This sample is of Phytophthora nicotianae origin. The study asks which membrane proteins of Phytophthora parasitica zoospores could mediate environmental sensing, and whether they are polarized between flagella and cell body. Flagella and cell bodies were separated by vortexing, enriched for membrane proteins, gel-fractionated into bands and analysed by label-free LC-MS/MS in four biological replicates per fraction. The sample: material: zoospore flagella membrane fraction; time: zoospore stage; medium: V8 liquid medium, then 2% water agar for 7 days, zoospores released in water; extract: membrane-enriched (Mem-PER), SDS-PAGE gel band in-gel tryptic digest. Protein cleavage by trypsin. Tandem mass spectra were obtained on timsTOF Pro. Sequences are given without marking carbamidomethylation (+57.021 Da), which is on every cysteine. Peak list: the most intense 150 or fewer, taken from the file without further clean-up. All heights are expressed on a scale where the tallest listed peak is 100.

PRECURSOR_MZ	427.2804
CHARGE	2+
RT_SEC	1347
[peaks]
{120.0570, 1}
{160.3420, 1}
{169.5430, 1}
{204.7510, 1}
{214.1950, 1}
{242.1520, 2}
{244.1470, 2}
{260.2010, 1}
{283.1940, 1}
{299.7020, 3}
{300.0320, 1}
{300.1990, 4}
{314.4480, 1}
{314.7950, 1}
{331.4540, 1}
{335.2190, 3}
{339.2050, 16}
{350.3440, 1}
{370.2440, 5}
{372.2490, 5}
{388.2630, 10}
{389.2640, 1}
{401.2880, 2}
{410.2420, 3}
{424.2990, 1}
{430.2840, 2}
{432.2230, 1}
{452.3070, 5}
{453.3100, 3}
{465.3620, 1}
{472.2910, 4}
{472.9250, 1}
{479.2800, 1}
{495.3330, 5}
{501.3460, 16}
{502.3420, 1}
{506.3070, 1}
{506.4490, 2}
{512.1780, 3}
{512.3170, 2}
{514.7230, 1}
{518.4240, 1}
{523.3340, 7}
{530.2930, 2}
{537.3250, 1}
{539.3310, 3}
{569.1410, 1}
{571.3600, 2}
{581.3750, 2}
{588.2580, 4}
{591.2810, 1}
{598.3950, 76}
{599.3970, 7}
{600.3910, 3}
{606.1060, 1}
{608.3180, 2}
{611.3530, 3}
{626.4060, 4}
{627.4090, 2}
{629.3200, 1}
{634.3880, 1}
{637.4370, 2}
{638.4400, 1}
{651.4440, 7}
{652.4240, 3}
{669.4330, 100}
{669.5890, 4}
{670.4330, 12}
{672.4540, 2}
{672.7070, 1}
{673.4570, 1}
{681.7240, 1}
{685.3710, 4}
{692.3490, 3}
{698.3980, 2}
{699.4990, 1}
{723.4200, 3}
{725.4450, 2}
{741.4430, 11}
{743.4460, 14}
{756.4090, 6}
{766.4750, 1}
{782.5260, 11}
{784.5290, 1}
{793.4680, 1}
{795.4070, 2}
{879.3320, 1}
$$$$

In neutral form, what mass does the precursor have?
With 1.00728 as the proton mass, (m/z − 1.00728) × 2 = 852.546 Da.

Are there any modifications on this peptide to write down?
Negative.

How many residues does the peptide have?
8 residues.

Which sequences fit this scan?
ALAPLQIK
Match probability: 0.99
Competing matches: -

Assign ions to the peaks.
242.1520 [int(LQ)], 260.2010 [y2], 299.7020 [y5++], 335.2190 [y6++], 339.2050 [int(PLQ)], 388.2630 [y3], 389.2640 [y3 M+1], 410.2420 [int(APLQ)], 501.3460 [y4], 581.3750 [y5-NH3], 598.3950 [y5], 599.3970 [y5 M+1], 669.4330 [y6], 670.4330 [y6 M+1], 782.5260 [y7]

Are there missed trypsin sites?
Missed sites: 0.